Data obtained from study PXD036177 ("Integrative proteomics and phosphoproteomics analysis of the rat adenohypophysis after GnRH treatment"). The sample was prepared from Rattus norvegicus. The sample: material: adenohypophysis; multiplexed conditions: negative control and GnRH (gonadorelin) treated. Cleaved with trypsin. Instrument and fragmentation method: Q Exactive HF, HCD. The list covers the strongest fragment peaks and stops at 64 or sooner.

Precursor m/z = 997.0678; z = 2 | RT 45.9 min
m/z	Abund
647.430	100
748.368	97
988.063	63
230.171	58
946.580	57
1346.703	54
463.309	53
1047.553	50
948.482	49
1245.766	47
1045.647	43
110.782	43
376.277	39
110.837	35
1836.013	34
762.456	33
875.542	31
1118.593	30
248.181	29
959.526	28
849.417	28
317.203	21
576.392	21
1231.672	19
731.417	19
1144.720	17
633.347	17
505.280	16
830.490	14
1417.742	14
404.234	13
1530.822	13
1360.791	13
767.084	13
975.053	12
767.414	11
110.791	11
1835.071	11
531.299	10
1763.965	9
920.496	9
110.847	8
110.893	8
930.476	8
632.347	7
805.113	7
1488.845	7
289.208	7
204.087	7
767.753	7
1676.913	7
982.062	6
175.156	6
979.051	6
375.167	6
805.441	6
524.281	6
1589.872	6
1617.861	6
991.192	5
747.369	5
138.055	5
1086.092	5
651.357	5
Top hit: [+229.1629]-SSTQDTVVALDALSK[+229.1629]
Confidence: very high, 99%
Modifications: a TMT 6/10/11-plex tag on the N-terminus and a TMT 6/10/11-plex tag on K15
Formula: C80[13C]8H151N19[15N]2O30
Error: +3.3 ppm
Matched intensity: 73%
Bonds covered: 14 of 14
Observed mass: 1992.121 Da
Marked peaks: {"tag ion": 230.171, "a1": 289.208, "b1": 317.203, "y1": 376.277, "b2": 404.234, "y2": 463.309, "b3": 505.280, "y3": 576.392, "b4": 633.347, "y4": 647.430, "b5": 748.368, "y5": 762.456, "b6": 849.417, "y6": 875.542, "a7": 920.496, "b7-H2O": 930.476, "y7": 946.580, "b7": 948.482, "p-H2O(2+)": 988.063, "y8": 1045.647, "b8": 1047.553, "b9": 1118.593, "y9": 1144.720, "b10": 1231.672, "y10": 1245.766, "b11": 1346.703, "y11": 1360.791, "b12": 1417.742, "y12": 1488.845, "b13": 1530.822, "b14": 1617.861, "y14": 1676.913}